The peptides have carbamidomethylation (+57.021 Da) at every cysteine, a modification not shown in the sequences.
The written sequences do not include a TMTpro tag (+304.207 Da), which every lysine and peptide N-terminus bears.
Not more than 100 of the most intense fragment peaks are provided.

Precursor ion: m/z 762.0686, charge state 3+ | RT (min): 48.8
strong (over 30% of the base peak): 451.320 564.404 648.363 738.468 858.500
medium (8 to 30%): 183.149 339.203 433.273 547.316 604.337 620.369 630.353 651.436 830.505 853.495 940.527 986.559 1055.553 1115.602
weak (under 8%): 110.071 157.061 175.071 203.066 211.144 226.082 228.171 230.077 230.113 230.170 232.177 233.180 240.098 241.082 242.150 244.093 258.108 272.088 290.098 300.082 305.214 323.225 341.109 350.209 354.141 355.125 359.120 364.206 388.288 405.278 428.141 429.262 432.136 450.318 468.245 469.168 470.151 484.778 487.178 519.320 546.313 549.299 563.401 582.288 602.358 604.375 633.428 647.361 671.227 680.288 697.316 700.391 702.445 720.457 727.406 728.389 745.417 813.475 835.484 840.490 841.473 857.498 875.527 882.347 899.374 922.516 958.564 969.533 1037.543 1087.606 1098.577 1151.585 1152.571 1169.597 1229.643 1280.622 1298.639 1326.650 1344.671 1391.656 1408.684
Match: QNTPLQENDSDSSLK
Certainty: high
Molecular formula: C83[13C]14H160N22[15N]4O36
Monoisotopic mass: 2283.1840 Da
Precursor mass error: +0.0 ppm
Share of listed intensity explained: 86%
Bonds covered: 14 of 14
From protein: LIM and calponin homology domains 1 (Limch1, A0A8I5XVC5)
Position in protein: 1346-1360
Species: Rattus norvegicus
Precursor neutral mass: 2283.184 Da
Assigned peaks:
b3: 648.36
y1: 451.32
b5: 858.50
y2: 564.40
y4: 738.47
y3: 651.44
b2: 547.32
b3-18: 630.35
b6: 986.56
a3: 620.37
y6: 940.53
y5: 853.50
b1: 433.27
b7: 1115.60
a5: 830.51
PLQ internal: 339.20
y7: 1055.55
PL-28 internal: 183.15
y8: 1169.60
cleaved tag: 305.21
PL internal: 211.14
QE internal: 258.11
PLQEND internal: 697.32
a6: 958.56
b5-17: 841.47
y9: 1298.64
PLQE internal: 468.25
ND internal: 230.08
b9: 1344.67
END-18 internal: 341.11
b6-17: 969.53
b4: 745.42
DS internal: 203.07
y9-18: 1280.62
y6-18: 922.52
EN-18 internal: 226.08
b8: 1229.64
y5-18: 835.48
b7-17: 1098.58
a2: 519.32
y4-18: 720.46
y7-18: 1037.54
END internal: 359.12
y10-18: 1408.68
b5-18: 840.49
SDS-18 internal: 272.09
QEND internal: 487.18
b4-18: 727.41
a7: 1087.61
b9-18: 1326.65
b4-17: 728.39
y8-17: 1152.57
QE-28 internal: 230.11
QE-18 internal: 240.10
y3-18: 633.43
a1: 405.28
SS internal: 175.07
NDSD internal: 432.14
PLQEN internal: 582.29
EN internal: 244.09
y8-18: 1151.59
SDS internal: 290.10
SS-18 internal: 157.06
LQ internal: 242.15

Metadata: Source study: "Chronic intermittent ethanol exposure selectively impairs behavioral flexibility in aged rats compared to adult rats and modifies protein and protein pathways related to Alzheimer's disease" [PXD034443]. The material is from Rattus norvegicus. The sample: material: hippocampus; time: young adult (8 weeks old at start); tmt mix: ethanol gavage and water gavage rats; fraction: 16. The digesting enzyme was trypsin. Measured on Q Exactive HF.